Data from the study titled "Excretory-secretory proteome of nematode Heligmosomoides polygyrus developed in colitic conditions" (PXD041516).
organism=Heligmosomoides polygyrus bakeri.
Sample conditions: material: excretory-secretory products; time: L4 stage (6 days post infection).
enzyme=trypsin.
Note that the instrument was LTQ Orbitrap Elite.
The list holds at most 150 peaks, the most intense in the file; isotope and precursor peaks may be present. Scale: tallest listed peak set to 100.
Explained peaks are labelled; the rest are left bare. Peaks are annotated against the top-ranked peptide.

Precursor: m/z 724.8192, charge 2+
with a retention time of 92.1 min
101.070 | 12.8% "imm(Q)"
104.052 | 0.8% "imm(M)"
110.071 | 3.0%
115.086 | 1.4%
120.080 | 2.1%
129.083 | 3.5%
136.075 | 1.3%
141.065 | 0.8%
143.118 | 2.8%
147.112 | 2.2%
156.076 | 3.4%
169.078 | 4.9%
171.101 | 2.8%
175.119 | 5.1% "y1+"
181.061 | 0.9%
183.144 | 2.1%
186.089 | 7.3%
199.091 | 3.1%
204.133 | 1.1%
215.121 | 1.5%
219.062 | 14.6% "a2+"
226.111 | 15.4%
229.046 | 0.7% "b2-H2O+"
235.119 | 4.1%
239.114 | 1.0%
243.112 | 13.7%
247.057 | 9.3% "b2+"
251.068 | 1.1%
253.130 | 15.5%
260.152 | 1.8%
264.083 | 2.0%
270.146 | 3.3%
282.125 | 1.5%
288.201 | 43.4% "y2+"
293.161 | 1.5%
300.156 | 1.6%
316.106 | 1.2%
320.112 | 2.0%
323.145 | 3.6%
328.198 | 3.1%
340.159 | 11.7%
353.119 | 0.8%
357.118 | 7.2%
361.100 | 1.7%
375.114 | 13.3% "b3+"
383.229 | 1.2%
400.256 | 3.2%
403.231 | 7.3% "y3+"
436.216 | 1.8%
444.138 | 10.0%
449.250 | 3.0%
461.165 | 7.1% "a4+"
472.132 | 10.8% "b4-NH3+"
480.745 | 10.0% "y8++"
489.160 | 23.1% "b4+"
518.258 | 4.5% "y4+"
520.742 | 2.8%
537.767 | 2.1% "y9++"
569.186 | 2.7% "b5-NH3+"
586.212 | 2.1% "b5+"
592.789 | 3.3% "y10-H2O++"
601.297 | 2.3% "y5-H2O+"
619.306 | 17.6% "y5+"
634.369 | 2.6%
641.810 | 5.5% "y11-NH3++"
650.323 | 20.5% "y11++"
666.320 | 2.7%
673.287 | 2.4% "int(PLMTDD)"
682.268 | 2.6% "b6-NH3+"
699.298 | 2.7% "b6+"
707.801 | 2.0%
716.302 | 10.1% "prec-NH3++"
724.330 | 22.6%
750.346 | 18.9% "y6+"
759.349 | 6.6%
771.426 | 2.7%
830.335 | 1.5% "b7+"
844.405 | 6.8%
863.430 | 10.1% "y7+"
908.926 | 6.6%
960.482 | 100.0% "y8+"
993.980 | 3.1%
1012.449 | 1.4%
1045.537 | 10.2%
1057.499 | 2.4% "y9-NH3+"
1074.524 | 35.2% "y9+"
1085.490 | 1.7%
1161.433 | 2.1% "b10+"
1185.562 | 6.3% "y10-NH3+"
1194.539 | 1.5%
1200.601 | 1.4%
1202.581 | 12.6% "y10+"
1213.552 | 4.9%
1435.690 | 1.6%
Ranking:
  C[+45.9877]PQNPLMTDDLR | 0.65
  C[+45.9877]PQNPLMTDDIR | 0.30
Observed mass: 1447.624 Da